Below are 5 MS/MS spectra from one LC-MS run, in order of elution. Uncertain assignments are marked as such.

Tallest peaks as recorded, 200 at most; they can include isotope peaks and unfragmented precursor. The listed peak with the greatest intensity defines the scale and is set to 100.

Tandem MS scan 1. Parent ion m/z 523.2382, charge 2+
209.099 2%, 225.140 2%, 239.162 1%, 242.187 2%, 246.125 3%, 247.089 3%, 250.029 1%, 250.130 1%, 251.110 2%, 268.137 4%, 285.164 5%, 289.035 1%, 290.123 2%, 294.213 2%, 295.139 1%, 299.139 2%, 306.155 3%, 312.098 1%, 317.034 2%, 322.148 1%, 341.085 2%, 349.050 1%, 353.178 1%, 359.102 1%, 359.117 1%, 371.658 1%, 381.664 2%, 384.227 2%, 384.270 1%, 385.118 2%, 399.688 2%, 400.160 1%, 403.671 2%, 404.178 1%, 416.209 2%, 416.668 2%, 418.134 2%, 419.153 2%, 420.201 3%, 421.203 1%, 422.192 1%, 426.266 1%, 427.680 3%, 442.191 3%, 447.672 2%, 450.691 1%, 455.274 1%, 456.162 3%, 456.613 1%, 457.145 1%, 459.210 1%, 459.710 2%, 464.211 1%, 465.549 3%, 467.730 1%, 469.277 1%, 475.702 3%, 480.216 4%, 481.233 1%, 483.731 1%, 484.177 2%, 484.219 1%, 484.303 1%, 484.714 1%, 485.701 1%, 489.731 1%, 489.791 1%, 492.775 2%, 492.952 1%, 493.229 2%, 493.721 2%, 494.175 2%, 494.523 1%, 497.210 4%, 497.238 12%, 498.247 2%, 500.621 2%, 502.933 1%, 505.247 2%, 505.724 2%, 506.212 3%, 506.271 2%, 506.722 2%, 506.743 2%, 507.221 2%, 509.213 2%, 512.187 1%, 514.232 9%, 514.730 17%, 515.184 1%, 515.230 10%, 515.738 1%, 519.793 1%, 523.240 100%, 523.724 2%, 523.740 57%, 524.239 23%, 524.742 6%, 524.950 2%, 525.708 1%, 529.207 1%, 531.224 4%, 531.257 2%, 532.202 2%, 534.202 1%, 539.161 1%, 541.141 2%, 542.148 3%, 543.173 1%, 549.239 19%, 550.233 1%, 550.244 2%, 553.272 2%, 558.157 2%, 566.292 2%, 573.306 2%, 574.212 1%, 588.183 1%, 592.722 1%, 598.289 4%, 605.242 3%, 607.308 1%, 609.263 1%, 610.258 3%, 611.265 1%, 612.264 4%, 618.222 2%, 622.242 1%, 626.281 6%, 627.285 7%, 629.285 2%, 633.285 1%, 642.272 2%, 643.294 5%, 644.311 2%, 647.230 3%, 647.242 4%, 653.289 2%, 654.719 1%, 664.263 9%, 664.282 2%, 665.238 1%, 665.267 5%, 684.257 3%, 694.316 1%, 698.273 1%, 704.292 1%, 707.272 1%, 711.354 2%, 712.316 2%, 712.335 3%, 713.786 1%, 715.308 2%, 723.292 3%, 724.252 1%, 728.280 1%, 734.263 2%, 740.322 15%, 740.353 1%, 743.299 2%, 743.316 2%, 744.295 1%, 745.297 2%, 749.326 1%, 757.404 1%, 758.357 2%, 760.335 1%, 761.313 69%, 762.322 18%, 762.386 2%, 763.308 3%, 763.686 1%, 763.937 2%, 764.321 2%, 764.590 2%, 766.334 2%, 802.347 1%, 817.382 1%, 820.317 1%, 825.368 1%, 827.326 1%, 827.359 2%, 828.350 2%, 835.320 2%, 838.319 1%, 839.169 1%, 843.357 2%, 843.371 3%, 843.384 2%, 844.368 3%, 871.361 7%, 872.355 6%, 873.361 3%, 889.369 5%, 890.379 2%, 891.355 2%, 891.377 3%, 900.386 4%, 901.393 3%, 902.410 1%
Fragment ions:
mz,ion
306.155,y2
420.201,y3
549.239,y4
664.263,y5
761.313,y6
459.210,y7²⁺
285.164,b2
497.238,b4
626.281,b5
740.322,b6
871.361,b7
531.224,y4-H2O
647.242,y5-NH3
743.299,y6-H2O
900.386,y7-NH3
268.137,b2-NH3
480.216,b4-NH3
723.292,b6-NH3
598.289,a5
843.371,a7
514.232,parent-H2O²⁺
514.730,parent-NH3²⁺
523.240,parent²⁺
359.117,DEN internal
421.203,y3 iso1
459.710,y7²⁺ iso1
515.230,parent-NH3²⁺ iso1
523.740,parent²⁺ iso1
524.239,parent²⁺ iso2
524.742,parent²⁺ iso3
550.244,y4 iso1
665.267,y5 iso1
762.322,y6 iso1
844.368,a7 iso1
901.393,y7-NH3 iso1
First choice: QRPDENMR
Assignment confidence: 99%
Monoisotopic mass: 1044.4771 Da
Neutral mass: 1044.462 Da
Order taken from the database: none

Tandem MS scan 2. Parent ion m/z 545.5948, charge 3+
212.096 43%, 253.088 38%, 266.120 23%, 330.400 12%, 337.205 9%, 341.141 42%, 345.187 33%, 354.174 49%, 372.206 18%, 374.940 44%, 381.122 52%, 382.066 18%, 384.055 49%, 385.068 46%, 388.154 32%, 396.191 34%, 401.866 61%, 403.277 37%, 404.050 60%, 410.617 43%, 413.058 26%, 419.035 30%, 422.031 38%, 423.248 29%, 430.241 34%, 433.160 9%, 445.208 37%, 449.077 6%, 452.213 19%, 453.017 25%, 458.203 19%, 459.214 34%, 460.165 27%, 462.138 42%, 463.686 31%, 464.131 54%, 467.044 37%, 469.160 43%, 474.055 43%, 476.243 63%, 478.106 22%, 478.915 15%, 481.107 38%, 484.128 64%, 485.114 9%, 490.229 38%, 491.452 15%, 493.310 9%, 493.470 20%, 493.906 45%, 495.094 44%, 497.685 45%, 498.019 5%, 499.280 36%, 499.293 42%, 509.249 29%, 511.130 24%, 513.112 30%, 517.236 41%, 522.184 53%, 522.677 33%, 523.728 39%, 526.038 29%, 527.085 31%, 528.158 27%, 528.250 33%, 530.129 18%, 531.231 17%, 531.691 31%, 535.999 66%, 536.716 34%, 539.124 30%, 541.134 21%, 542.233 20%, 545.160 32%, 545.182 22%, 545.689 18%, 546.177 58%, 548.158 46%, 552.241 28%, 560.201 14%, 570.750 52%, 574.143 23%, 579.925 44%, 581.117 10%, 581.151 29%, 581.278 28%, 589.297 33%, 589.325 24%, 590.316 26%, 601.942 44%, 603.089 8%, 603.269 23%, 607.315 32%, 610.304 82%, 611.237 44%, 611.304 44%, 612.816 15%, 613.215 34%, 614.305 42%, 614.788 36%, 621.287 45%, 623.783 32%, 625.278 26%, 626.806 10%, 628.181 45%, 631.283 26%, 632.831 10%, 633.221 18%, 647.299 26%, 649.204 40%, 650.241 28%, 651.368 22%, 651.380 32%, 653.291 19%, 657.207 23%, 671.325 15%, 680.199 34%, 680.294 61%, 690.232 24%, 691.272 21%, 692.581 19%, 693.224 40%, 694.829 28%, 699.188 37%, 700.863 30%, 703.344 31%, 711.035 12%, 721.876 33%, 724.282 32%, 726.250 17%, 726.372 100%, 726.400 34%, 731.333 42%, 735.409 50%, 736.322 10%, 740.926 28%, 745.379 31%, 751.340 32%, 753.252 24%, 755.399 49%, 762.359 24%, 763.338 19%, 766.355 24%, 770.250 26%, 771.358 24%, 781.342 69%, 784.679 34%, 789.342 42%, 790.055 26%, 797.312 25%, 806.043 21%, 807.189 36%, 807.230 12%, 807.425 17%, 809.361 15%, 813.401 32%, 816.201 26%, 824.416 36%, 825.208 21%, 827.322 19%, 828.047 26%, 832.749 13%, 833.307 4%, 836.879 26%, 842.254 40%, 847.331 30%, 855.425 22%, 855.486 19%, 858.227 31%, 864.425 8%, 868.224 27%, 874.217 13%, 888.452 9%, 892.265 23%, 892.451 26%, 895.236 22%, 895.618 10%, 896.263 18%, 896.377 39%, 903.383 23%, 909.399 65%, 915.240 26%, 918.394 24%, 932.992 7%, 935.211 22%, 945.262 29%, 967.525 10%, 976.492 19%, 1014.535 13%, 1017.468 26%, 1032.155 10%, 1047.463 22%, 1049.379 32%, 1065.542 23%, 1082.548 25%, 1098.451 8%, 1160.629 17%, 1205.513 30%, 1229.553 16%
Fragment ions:
mz,ion
476.243,y4
589.325,y5
726.400,y6
967.525,y8
1082.548,y9
610.304,y10²⁺
703.344,y12²⁺
781.342,b8
909.399,b9
523.728,b10²⁺
623.783,b12²⁺
459.214,y4-NH3
1065.542,y9-NH3
694.829,y12-NH3²⁺
341.141,b4-H2O
650.241,b7-H2O
763.338,b8-H2O
1229.553,b12-NH3
614.788,b12-H2O²⁺
736.322,b14-NH3²⁺
First choice: GATEGHDLQHISNQK
Assignment confidence: 55%
Neutral mass: 1633.763 Da

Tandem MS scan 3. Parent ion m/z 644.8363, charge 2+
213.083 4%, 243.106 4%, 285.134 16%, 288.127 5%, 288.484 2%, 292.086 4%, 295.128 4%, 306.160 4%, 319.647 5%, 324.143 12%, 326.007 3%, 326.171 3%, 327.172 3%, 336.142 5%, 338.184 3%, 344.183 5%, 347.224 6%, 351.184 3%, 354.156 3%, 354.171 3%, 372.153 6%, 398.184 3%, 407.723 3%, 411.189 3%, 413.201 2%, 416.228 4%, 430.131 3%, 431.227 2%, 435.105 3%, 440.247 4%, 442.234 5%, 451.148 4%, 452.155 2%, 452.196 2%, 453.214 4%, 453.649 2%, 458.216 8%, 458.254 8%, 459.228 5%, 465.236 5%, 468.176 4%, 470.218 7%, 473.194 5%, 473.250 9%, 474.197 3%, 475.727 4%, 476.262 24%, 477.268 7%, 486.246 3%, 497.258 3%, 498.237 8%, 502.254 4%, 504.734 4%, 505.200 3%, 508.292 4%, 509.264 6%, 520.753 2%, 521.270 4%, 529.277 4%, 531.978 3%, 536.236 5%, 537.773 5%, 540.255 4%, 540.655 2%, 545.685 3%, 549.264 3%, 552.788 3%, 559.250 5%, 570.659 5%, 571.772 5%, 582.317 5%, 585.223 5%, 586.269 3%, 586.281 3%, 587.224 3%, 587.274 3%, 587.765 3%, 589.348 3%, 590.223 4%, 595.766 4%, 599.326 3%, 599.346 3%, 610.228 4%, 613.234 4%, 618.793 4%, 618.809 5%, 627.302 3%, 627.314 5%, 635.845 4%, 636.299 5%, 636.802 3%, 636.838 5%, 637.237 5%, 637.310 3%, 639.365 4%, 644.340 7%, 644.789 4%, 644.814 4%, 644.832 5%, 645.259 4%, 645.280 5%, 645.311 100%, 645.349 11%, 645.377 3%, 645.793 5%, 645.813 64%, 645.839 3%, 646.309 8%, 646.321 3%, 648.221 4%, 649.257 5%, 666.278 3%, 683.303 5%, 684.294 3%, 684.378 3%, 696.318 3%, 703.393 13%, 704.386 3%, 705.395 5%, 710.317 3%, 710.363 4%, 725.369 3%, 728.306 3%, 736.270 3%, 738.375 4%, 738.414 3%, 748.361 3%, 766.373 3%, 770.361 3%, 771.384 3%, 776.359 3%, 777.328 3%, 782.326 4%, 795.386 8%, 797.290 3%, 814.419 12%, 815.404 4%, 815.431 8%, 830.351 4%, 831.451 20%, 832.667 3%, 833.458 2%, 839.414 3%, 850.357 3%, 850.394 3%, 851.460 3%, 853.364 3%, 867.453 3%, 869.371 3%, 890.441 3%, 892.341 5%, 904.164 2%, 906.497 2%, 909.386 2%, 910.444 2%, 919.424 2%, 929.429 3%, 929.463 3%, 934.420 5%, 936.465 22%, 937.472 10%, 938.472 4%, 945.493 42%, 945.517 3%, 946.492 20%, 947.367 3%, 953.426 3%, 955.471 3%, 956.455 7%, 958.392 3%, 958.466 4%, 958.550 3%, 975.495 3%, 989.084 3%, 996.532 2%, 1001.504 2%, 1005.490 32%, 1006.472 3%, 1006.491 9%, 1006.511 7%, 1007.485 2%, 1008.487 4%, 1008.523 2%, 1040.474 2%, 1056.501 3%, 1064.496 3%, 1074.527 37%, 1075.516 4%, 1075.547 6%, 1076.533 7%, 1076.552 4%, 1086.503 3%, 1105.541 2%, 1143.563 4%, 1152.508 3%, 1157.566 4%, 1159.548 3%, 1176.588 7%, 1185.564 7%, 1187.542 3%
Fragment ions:
mz,ion
347.224,y3
476.262,y4
589.348,y5
703.393,y6
831.451,y7
416.228,y7²⁺
945.493,y8
473.250,y8²⁺
1074.527,y9
537.773,y9²⁺
344.183,b3
458.216,b4
586.281,b5
458.254,y4-H2O
814.419,y7-NH3
407.723,y7-NH3²⁺
1157.566,y10-H2O
326.171,b3-H2O
683.303,b6-NH3
795.386,b7-H2O
635.845,parent-H2O²⁺
644.832,parent²⁺
473.194,TENQ internal
474.197,TENQ internal iso1
477.268,y4 iso1
946.492,y8 iso1
First choice: LTENQNLETVK
Assignment confidence: 98%
Monoisotopic mass: 1287.6670 Da
Neutral mass: 1287.658 Da
Order taken from the database: L1-T2, T9-K11

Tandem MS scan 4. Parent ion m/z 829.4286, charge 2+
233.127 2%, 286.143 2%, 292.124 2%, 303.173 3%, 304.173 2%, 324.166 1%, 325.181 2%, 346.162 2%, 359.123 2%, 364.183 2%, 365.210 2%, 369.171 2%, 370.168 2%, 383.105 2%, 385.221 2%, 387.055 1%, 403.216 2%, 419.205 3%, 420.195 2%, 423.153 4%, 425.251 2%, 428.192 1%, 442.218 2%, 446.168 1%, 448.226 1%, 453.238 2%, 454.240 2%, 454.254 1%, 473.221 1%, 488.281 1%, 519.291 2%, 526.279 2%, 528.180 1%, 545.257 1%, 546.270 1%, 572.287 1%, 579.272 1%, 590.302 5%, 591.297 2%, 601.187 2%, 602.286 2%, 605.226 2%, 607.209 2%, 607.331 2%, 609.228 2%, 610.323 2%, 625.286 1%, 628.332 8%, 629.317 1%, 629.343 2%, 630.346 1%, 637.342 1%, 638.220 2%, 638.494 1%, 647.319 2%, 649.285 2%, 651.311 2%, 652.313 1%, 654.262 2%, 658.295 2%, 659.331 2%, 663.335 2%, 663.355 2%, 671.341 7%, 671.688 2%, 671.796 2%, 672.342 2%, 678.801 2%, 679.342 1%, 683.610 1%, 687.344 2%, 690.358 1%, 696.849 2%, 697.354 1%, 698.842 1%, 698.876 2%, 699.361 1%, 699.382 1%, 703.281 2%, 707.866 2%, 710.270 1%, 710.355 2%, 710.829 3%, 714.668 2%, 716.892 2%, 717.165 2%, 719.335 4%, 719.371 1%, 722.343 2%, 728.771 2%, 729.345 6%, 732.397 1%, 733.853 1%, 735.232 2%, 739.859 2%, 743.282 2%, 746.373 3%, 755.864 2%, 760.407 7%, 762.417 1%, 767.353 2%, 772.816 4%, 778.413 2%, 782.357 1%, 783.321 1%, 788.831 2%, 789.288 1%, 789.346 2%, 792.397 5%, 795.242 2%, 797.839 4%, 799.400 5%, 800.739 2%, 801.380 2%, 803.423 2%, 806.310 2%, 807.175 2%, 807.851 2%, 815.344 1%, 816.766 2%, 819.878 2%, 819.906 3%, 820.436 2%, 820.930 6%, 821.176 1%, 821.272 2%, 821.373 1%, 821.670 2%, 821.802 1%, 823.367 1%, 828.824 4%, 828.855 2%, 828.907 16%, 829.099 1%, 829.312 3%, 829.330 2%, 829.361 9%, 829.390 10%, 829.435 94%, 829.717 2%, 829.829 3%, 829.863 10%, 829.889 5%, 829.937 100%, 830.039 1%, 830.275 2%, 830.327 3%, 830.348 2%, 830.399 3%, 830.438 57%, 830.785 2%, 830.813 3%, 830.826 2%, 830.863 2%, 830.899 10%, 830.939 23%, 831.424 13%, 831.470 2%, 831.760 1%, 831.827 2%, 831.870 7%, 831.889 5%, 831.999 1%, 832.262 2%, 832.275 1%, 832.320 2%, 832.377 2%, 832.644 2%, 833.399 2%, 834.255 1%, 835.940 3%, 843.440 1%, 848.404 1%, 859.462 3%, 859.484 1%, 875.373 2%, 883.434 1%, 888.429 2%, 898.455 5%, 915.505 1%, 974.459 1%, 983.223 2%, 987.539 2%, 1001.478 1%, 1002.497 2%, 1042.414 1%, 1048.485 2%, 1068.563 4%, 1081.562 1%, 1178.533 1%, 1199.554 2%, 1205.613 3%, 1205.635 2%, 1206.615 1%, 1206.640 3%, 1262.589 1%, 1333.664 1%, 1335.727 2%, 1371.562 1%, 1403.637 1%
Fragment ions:
mz,ion
303.173,y2
671.341,y6
799.400,y7
898.455,y8
1068.563,y10
1205.635,y11
1333.664,y12
716.892,y13²⁺
325.181,b4
453.238,b5
590.302,b6
647.319,b7
760.407,b8
859.462,b9
987.539,b10
286.143,y2-NH3
782.357,y7-NH3
526.279,y10-NH3²⁺
707.866,y13-H2O²⁺
572.287,b6-H2O
629.317,b7-H2O
733.853,b15-NH3²⁺
831.470,a9
820.436,parent-H2O²⁺
820.930,parent-NH3²⁺
829.435,parent²⁺
369.171,PGVD internal
672.342,y6 iso1
1206.640,y11 iso1
First choice: PGAVQHGLVQPGVDQR
Assignment confidence: 99%
Monoisotopic mass: 1656.8696 Da
Neutral mass: 1656.843 Da
Order taken from the database: P1-A3, P11-D14, Q15-R16

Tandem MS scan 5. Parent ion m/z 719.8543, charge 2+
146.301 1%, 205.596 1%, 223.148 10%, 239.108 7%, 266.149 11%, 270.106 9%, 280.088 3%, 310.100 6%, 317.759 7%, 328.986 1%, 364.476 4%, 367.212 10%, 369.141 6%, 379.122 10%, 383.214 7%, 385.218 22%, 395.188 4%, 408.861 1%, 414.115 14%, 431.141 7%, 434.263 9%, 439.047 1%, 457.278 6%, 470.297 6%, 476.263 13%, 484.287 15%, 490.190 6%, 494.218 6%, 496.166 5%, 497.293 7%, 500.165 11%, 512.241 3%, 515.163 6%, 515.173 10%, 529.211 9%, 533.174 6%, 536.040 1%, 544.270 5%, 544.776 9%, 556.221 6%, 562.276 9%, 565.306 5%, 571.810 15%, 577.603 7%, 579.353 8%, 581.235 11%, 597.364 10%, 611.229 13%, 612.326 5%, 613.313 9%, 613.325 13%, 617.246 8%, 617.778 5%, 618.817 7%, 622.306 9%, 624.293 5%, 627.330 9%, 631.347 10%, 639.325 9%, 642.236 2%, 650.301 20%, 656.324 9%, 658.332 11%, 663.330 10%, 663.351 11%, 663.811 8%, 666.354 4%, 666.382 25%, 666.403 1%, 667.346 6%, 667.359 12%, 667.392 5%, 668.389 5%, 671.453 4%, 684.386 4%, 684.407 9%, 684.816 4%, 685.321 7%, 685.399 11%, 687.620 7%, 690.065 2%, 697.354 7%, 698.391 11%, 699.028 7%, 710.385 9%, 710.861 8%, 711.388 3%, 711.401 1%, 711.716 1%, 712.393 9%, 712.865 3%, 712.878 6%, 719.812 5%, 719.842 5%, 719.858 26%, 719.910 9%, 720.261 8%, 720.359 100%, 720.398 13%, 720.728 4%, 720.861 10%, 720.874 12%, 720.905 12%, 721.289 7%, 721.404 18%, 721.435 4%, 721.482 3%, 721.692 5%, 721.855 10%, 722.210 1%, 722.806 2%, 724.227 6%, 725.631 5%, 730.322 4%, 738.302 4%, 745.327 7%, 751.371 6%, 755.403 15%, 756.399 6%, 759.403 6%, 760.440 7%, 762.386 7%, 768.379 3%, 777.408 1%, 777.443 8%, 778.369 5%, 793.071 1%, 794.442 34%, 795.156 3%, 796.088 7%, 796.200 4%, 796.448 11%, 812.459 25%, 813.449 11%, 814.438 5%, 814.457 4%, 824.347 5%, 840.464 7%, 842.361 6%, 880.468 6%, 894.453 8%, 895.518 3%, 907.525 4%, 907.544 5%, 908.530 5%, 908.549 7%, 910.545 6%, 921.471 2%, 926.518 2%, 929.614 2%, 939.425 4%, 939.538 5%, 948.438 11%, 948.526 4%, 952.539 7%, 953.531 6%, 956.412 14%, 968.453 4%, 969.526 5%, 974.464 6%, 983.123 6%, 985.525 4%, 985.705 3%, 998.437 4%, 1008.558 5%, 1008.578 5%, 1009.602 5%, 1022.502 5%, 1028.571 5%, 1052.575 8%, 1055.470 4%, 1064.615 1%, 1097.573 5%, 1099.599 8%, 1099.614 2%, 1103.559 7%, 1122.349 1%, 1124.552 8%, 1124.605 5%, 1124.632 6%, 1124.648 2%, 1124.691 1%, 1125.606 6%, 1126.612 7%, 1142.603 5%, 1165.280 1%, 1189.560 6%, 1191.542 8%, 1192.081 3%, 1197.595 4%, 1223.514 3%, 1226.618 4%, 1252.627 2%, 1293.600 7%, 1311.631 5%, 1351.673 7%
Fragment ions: no assignments
First choice: unknown
Neutral mass: 1437.694 Da

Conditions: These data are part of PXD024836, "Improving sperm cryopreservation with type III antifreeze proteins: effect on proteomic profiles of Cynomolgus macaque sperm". Sample details: organism: Macaca fascicularis; material: sperm. Peptides were produced with trypsin as the protease. The instrument was timsTOF Pro.